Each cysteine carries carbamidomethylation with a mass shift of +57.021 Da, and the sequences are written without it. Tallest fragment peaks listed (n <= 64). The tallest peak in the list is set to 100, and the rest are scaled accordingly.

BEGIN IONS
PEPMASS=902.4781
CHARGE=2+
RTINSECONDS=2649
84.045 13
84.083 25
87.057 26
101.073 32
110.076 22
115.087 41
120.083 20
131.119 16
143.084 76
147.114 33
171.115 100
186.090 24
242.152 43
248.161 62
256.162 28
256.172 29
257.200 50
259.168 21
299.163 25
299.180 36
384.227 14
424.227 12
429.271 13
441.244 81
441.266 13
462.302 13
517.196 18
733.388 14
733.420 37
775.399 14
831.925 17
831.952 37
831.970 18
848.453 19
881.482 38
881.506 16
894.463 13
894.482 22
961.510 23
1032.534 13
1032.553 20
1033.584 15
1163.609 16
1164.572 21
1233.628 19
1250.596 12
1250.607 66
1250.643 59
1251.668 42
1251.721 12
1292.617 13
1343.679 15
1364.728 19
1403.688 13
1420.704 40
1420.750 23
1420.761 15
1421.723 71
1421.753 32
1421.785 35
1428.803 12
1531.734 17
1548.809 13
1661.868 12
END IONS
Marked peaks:
147.11,y1
248.16,y2
733.42,y6
848.45,y7
1032.55,y9
1163.61,y10
1250.64,y11
1420.75,y13
1548.81,y14
1661.87,y15
143.08,b1
256.16,b2
384.23,b3
441.24,b4
1233.63,y11-NH3
424.23,b4-NH3
115.09,a1
84.05,Q-NH3 immonium
1421.75,y13+i
Assignment: (carb)-VLQGLSMAIDRDTITK [90%]
Mods: carbamylation on the N-terminus; Chemical formula: C76H134N22O26S; Monoisotopic mass: 1802.9560 Da; Precursor mass error: -8.0 ppm; Backbone bonds with an ion: 11 of 15; Measured neutral mass: 1802.942 Da; Stretches of unproven order: A8-I9, R11-I14

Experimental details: The material is from Streptomyces globisporus. Sample conditions: material: mycelium; setting: rhizosphere isolate of wild medicinal plants; medium: ISP-4 broth; time: 3 days growth; extract: intracellular proteins, tryptic digest. Digestion enzyme: trypsin. The data come from TripleTOF 5600.